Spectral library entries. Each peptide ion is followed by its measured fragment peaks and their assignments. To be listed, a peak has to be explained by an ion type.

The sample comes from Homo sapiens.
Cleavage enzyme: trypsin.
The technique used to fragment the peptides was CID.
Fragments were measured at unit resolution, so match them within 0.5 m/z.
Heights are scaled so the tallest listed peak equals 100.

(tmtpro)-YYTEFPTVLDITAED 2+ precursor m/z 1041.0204
435.29 14 y4
468.35 11 b1
631.39 13 b2
776.52 43 y7
861.62 64 b4
862.59 39 b4 iso1
875.66 14 y8
1008.72 100 b5
1073.81 53 y10
1220.86 40 y11
1305.90 74 b8
1419.05 31 b9
1647.14 17 b11
Est. probability: 0.99

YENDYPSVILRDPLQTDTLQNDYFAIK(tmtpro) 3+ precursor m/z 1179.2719
451.38 73 y1
564.47 47 y2
635.53 58 y3
782.59 56 y4
783.58 13 y4 iso1
945.60 51 y5
946.65 16 y5 iso1
951.37 13 y22+++ or b8-NH3
1005.79 23 y23+++
1035.98 38 y15++
1060.73 33 y6
1108.56 18 b19-H2O++
1117.50 16 b19++
1228.48 53 y18++
1284.89 58 y19++
1296.39 37 b22++
1302.77 40 y8
1303.97 23 y8 iso1
1350.86 19 b11
1368.93 26 b23-H2O++ or y21-H2O++
1378.06 37 y21++ or b23++
1415.98 18 y9
1426.39 100 y22++
1451.52 30 b24++
1465.85 40 b12
1466.85 18 b12 iso1
1486.88 25 b25++
1508.11 43 y23++
1517.01 19 y10
1543.58 44 b26++
1676.04 19 b14
1804.06 14 b15
Est. probability: 0.99

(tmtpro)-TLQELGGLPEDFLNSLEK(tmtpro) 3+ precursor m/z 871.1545
451.43 49 y1
580.52 56 y2
581.32 12 y2 iso1
693.60 16 y3
748.64 59 y10++
780.82 25 y4
803.16 16 b12++
833.62 23 y12++
859.66 29 b13++
894.69 21 y5
946.74 15 b6
951.25 20 b15-H2O++
960.00 48 b15++
1003.54 29 b7
1007.82 38 y6
1016.70 14 b16++
1072.41 11 b17-H2O++
1116.92 100 b8
1117.87 14 b8 iso1
1496.14 19 y10
Est. probability: 0.99